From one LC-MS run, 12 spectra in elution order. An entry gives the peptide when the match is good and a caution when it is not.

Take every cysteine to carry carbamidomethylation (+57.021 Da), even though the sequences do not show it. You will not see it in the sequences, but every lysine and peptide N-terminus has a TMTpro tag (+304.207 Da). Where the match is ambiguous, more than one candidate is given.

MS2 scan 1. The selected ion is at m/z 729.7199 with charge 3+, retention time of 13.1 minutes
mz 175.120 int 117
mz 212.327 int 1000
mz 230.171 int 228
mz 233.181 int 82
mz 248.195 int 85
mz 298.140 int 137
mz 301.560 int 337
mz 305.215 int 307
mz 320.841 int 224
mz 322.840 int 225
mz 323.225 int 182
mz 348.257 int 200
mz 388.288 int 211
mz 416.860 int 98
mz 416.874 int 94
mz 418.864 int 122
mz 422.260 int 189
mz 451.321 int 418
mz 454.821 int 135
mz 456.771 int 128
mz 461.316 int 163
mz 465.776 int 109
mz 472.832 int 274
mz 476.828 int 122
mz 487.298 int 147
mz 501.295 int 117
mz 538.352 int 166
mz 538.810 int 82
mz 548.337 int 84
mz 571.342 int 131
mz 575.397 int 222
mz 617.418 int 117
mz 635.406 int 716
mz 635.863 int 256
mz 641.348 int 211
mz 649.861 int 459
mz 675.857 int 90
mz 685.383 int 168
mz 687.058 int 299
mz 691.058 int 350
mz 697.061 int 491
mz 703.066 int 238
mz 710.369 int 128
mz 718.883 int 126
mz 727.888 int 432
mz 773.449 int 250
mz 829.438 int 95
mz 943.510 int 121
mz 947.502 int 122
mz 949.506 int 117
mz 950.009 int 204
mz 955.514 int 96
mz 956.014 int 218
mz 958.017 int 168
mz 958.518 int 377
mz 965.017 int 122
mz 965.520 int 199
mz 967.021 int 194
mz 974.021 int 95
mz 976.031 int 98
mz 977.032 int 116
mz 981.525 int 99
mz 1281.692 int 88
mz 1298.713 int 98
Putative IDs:
#1 RRPESAPAESS[Phospho]PSK	0.98
Error: +1.7 ppm
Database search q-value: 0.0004
Precursor neutral mass: 2186.138 Da
Identified fragments:
298.140 → int. PAE
305.215 → intact tag
422.260 → b4 2+
451.321 → y1
456.771 → b5-H2O 2+
461.316 → b1
465.776 → b5 2+
501.295 → b6 2+
538.352 → y2
617.418 → b2
635.406 → y3
641.348 → b9-NH3 2+
649.861 → b9 2+
697.061 → parent-H3PO4 3+
727.888 → b11-H3PO4 2+
1281.692 → b9-NH3
1298.713 → b9

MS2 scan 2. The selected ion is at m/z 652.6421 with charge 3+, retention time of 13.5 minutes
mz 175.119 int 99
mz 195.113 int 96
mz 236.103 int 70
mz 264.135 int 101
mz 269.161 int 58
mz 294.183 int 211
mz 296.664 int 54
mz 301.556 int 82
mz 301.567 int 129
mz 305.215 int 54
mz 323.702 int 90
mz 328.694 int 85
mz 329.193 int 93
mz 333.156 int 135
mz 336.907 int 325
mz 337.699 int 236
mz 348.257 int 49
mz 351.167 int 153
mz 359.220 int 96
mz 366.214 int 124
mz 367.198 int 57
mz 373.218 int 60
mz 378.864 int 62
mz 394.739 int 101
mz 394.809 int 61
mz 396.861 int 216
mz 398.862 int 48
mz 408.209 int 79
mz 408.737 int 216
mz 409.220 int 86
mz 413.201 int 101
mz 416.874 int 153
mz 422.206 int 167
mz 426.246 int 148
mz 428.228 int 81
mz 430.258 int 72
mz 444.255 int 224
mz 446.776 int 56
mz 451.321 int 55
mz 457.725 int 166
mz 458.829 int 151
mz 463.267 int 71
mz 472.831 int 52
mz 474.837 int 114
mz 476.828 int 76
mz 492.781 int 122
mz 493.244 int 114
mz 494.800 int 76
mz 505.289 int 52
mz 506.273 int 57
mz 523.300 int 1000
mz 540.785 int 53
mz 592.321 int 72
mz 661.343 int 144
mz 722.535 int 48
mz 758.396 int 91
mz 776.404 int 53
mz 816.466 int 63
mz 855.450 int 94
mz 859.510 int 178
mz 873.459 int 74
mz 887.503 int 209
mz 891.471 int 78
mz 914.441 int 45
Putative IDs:
#1 RGS[Phospho]SAAAPPSS[Phospho]PPPGR	0.85
#2 RGSS[Phospho]AAAPPSS[Phospho]PPPGR	0.10
Error: +2.9 ppm
Species: Mus musculus
Precursor neutral mass: 1954.904 Da
Identified fragments (best match):
175.119 → y1
195.113 → int. PP
294.183 → b3-H3PO4 2+
296.664 → y6-H3PO4 2+
305.215 → intact tag
329.193 → y3
337.699 → b4-H3PO4 2+
373.218 → b5-H3PO4 2+
408.737 → b6-H3PO4 2+
409.220 → y4-NH3
413.201 → b5-H2O 2+
422.206 → b5 2+
426.246 → y4
444.255 → b7-H3PO4 2+
457.725 → b6 2+
492.781 → b8-H3PO4 2+
493.244 → b7 2+
506.273 → y5-NH3
523.300 → y5
592.321 → y6-H3PO4
776.404 → y8-H3PO4
816.466 → b6-H3PO4
873.459 → y9-H3PO4
887.503 → b7-H3PO4
914.441 → b6

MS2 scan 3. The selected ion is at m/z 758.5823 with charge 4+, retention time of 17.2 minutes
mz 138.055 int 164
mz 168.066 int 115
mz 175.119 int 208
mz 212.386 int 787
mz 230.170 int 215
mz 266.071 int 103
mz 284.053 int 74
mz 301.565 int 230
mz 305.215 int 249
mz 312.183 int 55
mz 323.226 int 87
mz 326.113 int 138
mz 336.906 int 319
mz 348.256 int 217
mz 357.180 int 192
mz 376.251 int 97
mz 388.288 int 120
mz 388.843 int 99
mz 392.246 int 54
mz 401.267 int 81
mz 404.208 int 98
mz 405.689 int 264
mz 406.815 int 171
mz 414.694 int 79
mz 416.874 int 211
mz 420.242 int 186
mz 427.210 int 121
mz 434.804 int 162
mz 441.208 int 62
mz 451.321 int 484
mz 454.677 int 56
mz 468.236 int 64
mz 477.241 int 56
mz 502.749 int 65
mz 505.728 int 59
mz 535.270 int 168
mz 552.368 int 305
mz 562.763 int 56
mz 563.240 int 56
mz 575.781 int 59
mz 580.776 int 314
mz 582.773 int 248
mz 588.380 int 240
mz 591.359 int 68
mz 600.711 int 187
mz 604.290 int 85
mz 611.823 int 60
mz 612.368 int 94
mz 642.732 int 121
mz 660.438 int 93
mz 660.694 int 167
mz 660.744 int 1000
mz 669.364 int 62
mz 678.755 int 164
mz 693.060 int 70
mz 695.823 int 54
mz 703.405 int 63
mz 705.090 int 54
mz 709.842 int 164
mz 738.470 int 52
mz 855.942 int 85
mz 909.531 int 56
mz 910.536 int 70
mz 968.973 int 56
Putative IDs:
#1 DDS[Phospho]HS[Phospho]AEDSEDEKDDHK	0.60
#2 DDS[Phospho]HSAEDS[Phospho]EDEKDDHK	0.20
#3 DDSHS[Phospho]AEDS[Phospho]EDEKDDHK	0.10
Species: Mus musculus
Precursor neutral mass: 3030.300 Da
Identified fragments (best match):
305.215 → intact tag
392.246 → a1
420.242 → b1
451.321 → y1
454.677 → b5-H3PO4 2+
535.270 → b2
588.380 → y2
604.290 → b3-H3PO4
703.405 → y3
855.942 → y9 2+
968.973 → y11-H2O 2+

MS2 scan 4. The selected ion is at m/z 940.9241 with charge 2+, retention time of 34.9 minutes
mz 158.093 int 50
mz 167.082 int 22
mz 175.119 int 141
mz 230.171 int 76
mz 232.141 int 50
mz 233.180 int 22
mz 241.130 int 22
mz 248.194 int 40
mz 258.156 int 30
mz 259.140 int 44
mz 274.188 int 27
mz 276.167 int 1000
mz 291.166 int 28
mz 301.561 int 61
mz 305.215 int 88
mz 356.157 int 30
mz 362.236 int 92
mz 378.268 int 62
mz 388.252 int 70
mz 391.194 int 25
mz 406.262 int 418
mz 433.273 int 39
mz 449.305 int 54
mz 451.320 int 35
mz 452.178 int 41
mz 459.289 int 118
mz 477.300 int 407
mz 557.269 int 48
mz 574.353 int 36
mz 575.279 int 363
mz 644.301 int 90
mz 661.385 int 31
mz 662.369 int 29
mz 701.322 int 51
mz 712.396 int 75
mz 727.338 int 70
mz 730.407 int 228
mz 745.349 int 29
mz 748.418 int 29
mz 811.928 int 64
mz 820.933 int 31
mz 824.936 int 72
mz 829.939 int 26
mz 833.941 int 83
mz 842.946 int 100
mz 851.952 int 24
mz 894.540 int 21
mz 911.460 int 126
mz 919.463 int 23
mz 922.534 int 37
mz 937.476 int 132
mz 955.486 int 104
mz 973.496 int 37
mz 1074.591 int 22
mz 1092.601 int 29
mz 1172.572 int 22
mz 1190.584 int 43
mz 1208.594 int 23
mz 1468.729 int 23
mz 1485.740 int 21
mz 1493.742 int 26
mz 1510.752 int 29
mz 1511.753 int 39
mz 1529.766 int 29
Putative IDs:
#1 TAPSS[Phospho]PLTS[Phospho]PSDTR	0.98
Error: +2.4 ppm
Species: Mus musculus
Precursor neutral mass: 1879.834 Da
Identified fragments:
158.093 → y1-NH3
175.119 → y1
258.156 → y2-H2O
259.140 → y2-NH3
276.167 → y2
305.215 → intact tag
378.268 → a1
391.194 → y3
406.262 → b1
449.305 → a2
459.289 → b2-H2O
477.300 → b2
557.269 → y5-H2O
574.353 → b3
575.279 → y5
644.301 → y6-H3PO4
661.385 → b4
730.407 → b5-H3PO4
745.349 → y7-H3PO4
955.486 → y9-H3PO4
1208.594 → b9-H3PO4

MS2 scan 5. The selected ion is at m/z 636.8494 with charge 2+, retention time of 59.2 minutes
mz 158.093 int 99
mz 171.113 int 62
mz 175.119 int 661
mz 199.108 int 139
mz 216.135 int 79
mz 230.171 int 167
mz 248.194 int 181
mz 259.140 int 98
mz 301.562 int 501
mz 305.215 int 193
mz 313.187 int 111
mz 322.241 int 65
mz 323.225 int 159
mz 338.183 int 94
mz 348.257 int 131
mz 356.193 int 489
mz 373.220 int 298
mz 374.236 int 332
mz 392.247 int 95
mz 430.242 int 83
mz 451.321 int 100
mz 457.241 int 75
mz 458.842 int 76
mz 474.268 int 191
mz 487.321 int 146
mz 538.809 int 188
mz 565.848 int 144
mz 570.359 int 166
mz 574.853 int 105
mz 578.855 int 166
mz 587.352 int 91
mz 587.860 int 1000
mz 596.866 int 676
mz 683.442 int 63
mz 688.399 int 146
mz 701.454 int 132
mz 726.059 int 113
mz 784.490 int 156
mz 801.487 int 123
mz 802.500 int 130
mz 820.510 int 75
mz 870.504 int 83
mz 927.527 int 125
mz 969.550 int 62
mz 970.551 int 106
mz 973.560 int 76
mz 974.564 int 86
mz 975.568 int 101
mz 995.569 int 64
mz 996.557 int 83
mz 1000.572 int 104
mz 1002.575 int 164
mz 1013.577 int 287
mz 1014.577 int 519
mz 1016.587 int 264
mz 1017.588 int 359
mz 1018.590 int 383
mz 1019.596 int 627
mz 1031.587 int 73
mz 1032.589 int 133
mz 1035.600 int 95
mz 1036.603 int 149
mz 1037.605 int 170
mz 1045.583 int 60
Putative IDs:
#1 S[Phospho]LTLTPTR	0.98
Error: +2.5 ppm
Precursor neutral mass: 1271.684 Da
Identified fragments:
158.093 → y1-NH3
175.119 → y1
259.140 → y2-NH3
305.215 → intact tag
356.193 → y3-NH3
373.220 → y3
457.241 → y4-NH3
474.268 → y4
487.321 → b2-H3PO4
587.352 → y5
587.860 → parent-H3PO4 2+
688.399 → y6
701.454 → b4-H3PO4
801.487 → y7
802.500 → b5-H3PO4

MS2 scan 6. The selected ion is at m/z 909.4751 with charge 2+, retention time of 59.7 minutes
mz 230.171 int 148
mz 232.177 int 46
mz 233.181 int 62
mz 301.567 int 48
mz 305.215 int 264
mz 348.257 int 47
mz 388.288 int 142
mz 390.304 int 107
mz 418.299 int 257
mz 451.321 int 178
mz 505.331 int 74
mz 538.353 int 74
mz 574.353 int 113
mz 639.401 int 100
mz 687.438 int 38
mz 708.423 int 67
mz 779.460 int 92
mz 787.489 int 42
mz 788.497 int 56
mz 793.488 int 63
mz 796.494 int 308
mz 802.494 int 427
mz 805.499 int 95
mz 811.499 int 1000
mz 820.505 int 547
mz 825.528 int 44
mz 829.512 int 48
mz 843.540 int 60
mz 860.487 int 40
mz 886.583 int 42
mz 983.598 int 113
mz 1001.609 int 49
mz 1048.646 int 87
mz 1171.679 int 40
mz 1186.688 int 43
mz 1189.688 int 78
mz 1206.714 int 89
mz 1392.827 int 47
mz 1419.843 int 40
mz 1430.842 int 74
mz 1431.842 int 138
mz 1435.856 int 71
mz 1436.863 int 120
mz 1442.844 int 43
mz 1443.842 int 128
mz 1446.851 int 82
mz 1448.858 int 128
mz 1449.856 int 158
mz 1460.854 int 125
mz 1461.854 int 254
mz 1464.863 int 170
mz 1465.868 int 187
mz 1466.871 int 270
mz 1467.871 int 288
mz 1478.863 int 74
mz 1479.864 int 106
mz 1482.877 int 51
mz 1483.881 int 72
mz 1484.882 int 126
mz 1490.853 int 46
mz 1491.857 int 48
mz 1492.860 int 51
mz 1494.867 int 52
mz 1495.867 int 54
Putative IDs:
#1 LSS[Phospho]LRAS[Phospho]TSK	0.75
#2 LSS[Phospho]LRAST[Phospho]SK	0.20
Species: Mus musculus
Precursor neutral mass: 1816.936 Da
Identified fragments (best match):
305.215 → intact tag
390.304 → a1
418.299 → b1
451.321 → y1
505.331 → b2
538.353 → y2
574.353 → b3-H3PO4
639.401 → y3
687.438 → b4-H3PO4
708.423 → y4-H3PO4
779.460 → y5-H3PO4
843.540 → b5-H3PO4
860.487 → parent-H3PO4 2+
1048.646 → y7-H3PO4

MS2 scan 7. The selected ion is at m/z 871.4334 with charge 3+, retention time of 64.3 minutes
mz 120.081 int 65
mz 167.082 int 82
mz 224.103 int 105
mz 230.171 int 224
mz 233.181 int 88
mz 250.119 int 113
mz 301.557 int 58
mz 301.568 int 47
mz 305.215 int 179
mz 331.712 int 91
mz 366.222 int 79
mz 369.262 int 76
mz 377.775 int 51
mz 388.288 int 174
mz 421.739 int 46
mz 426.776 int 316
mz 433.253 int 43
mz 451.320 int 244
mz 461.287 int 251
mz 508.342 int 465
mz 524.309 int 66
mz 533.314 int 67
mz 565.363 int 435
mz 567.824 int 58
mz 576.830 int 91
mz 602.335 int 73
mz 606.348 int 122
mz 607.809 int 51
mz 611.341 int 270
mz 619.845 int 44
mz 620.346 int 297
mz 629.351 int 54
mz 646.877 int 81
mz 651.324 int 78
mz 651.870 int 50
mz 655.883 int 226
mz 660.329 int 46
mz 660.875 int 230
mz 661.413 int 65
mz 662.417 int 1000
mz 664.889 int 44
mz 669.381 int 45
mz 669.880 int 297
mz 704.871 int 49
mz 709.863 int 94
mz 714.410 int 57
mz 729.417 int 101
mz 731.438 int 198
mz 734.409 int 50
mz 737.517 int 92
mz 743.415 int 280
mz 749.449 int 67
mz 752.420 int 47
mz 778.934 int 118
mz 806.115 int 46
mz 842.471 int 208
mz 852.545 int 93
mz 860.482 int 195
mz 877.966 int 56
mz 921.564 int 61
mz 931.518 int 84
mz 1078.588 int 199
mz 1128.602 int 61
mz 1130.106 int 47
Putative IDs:
#1 KDS[Phospho]GSSSVFAES[Phospho]PGGK	0.95
Error: +1.1 ppm
Species: Mus musculus
Precursor neutral mass: 2611.278 Da
Identified fragments:
120.081 → immonium F
305.215 → intact tag
331.712 → y4 2+
366.222 → y5-H3PO4 2+
369.262 → b1 2+
426.776 → b2 2+
451.320 → y1
461.287 → b3-H3PO4 2+
508.342 → y2
533.314 → b5-H3PO4 2+
565.363 → y3
576.830 → b6-H3PO4 2+
620.346 → b7-H3PO4 2+
660.329 → b7-H2O 2+
662.417 → y4
669.880 → b8-H3PO4 2+
709.863 → b8-H2O 2+
731.438 → y5-H3PO4
737.517 → b1
743.415 → b9-H3PO4 2+
778.934 → b10-H3PO4 2+
852.545 → b2
860.482 → y6-H3PO4
921.564 → b3-H3PO4
931.518 → y7-H3PO4
1078.588 → y8-H3PO4

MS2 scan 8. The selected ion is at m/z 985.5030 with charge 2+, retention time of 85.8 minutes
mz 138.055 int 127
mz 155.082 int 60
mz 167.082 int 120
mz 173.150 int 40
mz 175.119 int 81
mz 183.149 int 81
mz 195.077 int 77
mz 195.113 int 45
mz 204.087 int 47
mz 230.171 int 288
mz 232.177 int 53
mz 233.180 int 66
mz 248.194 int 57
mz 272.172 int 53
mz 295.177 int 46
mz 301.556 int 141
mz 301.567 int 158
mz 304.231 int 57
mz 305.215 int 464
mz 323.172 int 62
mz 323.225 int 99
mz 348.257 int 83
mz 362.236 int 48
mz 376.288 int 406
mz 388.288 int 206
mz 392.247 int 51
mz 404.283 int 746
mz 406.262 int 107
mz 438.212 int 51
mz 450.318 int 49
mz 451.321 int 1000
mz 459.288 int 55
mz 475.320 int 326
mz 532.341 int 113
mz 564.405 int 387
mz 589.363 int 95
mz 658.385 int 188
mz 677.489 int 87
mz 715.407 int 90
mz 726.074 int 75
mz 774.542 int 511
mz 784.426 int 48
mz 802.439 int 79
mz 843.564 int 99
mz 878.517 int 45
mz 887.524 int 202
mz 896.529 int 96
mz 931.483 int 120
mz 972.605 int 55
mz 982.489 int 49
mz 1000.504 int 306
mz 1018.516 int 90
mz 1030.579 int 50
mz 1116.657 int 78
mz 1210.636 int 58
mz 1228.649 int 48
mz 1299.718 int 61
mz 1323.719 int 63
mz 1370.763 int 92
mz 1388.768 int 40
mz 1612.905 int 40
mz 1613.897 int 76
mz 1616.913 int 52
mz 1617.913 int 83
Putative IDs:
#1 VAGGS[Phospho]GSES[Phospho]PLLK	0.95
Error: +4.8 ppm
Species: Mus musculus
Precursor neutral mass: 1968.991 Da
Identified fragments:
305.215 → intact tag
376.288 → a1
404.283 → b1
451.321 → y1
475.320 → b2
532.341 → b3
564.405 → y2
589.363 → b4
658.385 → b5-H3PO4
677.489 → y3
715.407 → b6-H3PO4
774.542 → y4
802.439 → b7-H3PO4
843.564 → y5-H3PO4
931.483 → b8-H3PO4
972.605 → y6-H3PO4
1116.657 → y8-H3PO4

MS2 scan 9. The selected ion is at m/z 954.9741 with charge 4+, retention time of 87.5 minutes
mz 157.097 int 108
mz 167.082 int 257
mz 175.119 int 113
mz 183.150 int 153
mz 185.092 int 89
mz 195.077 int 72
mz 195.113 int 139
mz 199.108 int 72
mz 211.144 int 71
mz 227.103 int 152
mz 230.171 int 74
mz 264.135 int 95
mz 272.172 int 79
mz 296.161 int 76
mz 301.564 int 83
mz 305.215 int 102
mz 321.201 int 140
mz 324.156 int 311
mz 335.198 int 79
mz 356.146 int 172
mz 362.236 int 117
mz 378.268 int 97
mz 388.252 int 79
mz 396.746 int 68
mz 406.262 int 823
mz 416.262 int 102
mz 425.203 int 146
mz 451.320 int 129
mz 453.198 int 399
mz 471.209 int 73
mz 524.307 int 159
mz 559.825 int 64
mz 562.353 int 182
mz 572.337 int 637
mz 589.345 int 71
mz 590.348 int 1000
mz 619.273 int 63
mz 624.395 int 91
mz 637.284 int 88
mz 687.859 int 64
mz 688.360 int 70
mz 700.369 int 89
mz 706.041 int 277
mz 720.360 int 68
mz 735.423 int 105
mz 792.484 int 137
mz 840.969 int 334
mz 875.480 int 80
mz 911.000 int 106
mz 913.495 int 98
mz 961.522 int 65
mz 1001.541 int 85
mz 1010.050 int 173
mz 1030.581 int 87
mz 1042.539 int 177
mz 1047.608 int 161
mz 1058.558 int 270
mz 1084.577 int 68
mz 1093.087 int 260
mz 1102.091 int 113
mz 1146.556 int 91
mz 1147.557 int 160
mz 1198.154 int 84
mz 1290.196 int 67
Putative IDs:
#1 TPSPPEEPS[Phospho]PLPSPTAS[Phospho]PNHTLAPASPAPVRPR	0.75
#2 TPSPPEEPSPLPS[Phospho]PTAS[Phospho]PNHTLAPASPAPVRPR	0.20
Precursor neutral mass: 3815.867 Da
Identified fragments (best match):
157.097 → int. PS-CO
167.082 → int. PS-H2O
175.119 → y1
183.150 → int. PL-CO
185.092 → int. PS
195.113 → int. PP
199.108 → int. PT
211.144 → int. PL
227.103 → int. PE
272.172 → y2
305.215 → intact tag
324.156 → int. PPE
356.146 → int. PEE
378.268 → a1
396.746 → y7 2+
406.262 → b1
453.198 → int. PPEE
524.307 → y10 2+
559.825 → y11 2+
562.353 → a3
572.337 → b3-H2O
590.348 → b3
624.395 → y5
637.284 → int. PSPPEE
735.423 → y14 2+
792.484 → y7
840.969 → y16 2+
875.480 → y17-H3PO4 2+
911.000 → y18-H3PO4 2+
913.495 → b6
961.522 → y19-H3PO4 2+
1010.050 → y20-H3PO4 2+
1030.581 → y10-NH3
1042.539 → b7
1047.608 → y10
1102.091 → y22-H3PO4 2+

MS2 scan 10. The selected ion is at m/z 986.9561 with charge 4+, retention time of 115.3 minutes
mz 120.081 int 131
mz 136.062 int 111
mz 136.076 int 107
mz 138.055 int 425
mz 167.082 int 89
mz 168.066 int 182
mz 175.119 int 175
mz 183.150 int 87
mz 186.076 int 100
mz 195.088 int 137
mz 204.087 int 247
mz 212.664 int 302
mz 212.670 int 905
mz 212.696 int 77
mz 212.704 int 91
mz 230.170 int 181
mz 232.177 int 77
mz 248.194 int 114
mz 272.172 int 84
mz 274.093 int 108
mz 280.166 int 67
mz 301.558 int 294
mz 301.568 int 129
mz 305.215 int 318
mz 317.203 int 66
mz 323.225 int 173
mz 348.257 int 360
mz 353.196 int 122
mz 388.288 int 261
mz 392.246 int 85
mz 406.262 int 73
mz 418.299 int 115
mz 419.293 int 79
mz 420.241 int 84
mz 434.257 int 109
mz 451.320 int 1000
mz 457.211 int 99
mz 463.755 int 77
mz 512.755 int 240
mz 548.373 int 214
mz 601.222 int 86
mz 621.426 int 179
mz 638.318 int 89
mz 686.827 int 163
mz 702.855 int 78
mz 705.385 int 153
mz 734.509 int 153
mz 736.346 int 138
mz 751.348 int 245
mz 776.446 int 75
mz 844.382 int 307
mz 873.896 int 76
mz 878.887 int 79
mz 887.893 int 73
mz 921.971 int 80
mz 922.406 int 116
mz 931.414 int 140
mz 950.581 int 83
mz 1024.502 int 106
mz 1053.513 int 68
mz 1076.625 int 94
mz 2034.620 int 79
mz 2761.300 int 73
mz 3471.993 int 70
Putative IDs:
#1 REDGFDFSNEADSSIPGS[Phospho]PIQHGS[Phospho]TDLGIK	0.75
#2 REDGFDFSNEADS[Phospho]SIPGSPIQHGS[Phospho]TDLGIK	0.05
#3 REDGFDFSNEADSS[Phospho]IPGSPIQHGS[Phospho]TDLGIK	0.05
Species: Mus musculus
Precursor neutral mass: 3943.795 Da
Identified fragments (best match):
120.081 → immonium F
305.215 → intact tag
353.196 → b3 2+
451.320 → y1
512.755 → b6 2+
621.426 → y3
686.827 → b9 2+
705.385 → b3
734.509 → y4
751.348 → b10 2+
776.446 → y12-H3PO4 2+
844.382 → b12 2+
878.887 → b13-H2O 2+
887.893 → b13 2+
922.406 → b14-H2O 2+
931.414 → b14 2+
950.581 → y6
1024.502 → b6
1076.625 → y8-H3PO4

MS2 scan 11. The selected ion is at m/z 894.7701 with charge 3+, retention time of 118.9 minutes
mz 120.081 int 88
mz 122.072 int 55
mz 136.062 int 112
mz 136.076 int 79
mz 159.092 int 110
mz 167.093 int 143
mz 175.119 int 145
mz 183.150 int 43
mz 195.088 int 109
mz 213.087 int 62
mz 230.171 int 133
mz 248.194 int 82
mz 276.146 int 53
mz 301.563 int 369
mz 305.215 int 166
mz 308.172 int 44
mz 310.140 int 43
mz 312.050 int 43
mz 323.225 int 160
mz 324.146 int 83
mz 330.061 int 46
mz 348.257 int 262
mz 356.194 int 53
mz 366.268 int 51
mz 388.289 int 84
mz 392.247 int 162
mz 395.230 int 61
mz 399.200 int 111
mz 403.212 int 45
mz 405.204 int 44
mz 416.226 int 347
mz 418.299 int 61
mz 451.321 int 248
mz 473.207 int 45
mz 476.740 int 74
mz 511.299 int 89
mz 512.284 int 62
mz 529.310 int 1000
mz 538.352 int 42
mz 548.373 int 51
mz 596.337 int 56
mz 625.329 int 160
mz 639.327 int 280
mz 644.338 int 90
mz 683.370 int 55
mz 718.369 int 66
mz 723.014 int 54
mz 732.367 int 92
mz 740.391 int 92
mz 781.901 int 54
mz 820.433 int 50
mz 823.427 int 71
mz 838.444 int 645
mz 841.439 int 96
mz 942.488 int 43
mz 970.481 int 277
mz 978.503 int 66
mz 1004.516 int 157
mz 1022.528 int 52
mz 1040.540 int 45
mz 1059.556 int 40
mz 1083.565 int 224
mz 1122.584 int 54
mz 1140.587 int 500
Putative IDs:
#1 SFGSGTELGHWVTT[Phospho]PPDIPGSR	0.95
Error: +2.7 ppm
Species: Mus musculus
Precursor neutral mass: 2681.288 Da
Identified fragments:
120.081 → immonium F
159.092 → immonium W
167.093 → int. GH-CO
175.119 → y1
195.088 → int. GH
213.087 → int. PD
305.215 → intact tag
308.172 → int. LGH
310.140 → int. PPD
324.146 → int. HW
392.247 → b1
399.200 → y4-NH3
416.226 → y4
511.299 → y5-H2O
512.284 → y5-NH3
529.310 → y5
596.337 → b3
639.327 → b10 2+
644.338 → y6
683.370 → b4
732.367 → b11 2+
740.391 → b5
781.901 → b12 2+
820.433 → y8-H2O
823.427 → b6-H2O
838.444 → y8
841.439 → b6
942.488 → a7
970.481 → b7
1022.528 → y10-H3PO4
1083.565 → b8
1122.584 → b9-H2O
1140.587 → b9

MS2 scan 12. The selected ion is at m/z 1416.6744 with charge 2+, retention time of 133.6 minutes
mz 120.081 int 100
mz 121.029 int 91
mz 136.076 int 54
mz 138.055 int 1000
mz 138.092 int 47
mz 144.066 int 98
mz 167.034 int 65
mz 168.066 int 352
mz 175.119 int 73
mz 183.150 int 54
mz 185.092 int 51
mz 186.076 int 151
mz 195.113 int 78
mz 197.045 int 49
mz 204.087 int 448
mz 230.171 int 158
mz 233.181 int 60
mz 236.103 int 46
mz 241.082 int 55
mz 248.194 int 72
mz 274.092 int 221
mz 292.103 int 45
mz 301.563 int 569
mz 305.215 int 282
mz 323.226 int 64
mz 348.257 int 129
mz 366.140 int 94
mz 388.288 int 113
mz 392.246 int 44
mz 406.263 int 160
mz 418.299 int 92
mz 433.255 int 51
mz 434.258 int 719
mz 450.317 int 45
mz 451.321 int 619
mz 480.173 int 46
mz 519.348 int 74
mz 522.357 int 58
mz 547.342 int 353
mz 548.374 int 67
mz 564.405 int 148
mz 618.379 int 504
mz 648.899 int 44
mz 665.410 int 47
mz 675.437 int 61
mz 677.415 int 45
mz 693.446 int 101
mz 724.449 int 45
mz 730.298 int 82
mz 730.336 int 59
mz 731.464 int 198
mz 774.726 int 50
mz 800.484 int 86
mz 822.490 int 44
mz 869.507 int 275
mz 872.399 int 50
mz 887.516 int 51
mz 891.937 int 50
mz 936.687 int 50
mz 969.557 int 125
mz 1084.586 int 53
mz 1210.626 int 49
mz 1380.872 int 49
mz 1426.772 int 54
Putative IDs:
#1 ELALS[Phospho]S[Phospho]PEDLTQDFEELK	0.80
#2 ELALSS[Phospho]PEDLT[Phospho]QDFEELK	0.10
#3 ELALS[Phospho]SPEDLT[Phospho]QDFEELK	0.05
Species: Mus musculus
Precursor neutral mass: 2831.334 Da
Identified fragments (best match):
120.081 → immonium F
305.215 → intact tag
406.263 → a1
434.258 → b1
451.321 → y1
519.348 → a2
547.342 → b2
564.405 → y2
618.379 → b3
675.437 → y3-H2O
693.446 → y3
731.464 → b4
800.484 → b5-H3PO4
822.490 → y4
969.557 → y5
1084.586 → y6
1426.772 → y9

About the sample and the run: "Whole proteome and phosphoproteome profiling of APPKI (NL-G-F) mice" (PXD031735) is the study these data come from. The analysed material came from Mus musculus. Sample details: material: brain. The protein sample was treated with trypsin for digestion. Instrument: Q Exactive HF (fragmentation by HCD).